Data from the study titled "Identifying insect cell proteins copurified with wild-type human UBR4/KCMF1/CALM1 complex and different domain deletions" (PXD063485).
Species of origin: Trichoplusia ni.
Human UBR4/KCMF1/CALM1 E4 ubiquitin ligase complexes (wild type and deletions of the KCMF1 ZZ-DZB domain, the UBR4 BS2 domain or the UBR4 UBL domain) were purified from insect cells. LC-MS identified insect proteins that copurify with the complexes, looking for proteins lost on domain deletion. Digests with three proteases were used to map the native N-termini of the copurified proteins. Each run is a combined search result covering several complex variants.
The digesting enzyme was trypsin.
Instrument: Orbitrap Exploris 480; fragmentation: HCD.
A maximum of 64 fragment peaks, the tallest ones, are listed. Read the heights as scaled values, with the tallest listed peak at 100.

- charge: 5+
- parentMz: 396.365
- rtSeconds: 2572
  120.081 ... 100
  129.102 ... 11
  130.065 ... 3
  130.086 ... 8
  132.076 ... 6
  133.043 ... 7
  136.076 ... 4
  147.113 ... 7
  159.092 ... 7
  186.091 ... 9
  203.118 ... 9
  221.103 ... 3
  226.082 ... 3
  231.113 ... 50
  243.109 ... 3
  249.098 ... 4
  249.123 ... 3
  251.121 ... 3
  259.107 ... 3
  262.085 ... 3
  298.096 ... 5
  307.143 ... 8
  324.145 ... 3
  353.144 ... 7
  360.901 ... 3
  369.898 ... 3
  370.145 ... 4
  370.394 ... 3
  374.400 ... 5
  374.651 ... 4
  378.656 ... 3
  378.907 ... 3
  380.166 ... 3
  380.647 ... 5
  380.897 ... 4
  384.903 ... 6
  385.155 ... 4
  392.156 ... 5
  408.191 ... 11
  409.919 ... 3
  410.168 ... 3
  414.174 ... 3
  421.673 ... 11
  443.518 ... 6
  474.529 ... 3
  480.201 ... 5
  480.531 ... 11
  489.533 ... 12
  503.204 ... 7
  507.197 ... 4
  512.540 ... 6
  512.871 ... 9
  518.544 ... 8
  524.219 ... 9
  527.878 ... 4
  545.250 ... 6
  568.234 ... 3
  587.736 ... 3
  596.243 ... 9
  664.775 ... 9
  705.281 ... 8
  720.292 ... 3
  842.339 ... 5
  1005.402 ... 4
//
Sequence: EFMNQHWYHC[+57.0215]HTC[+57.0215]K
Estimated confidence: very strong, 99%
Mods: carbamidomethylation on C10 and carbamidomethylation on C13; Formula: C86H116N26O23S3; Intensity explained: 57%; Bond coverage: 10 of 13; Source protein: Protein purity of essence (LOC113494523, A0A7E5VK81); Order taken from the database: E1-M3, N4-Q5
Peak identities:
immonium F	120.081
y1-H2O	129.102
y1-NH3	130.086
immonium C(cam)	133.043
immonium Y	136.076
y1	147.113
immonium W	159.092
int NQ	243.109
a2	249.123
b2-H2O	259.107
int TC[+57.0215]	262.085
int HC[+57.0215]	298.096
y2	307.143
int HW	324.145
y5^2+	353.144
a3	380.166
b6-H2O^2+	385.155
y3	408.191
y6^2+	421.673
y9^3+	443.518
y7^2+	503.204
y11^3+	524.219
y4	545.250
y8-NH3^2+	587.736
y8^2+	596.243
y9^2+	664.775
y5	705.281
y10-NH3^2+	720.292
y6	842.339
y7	1005.402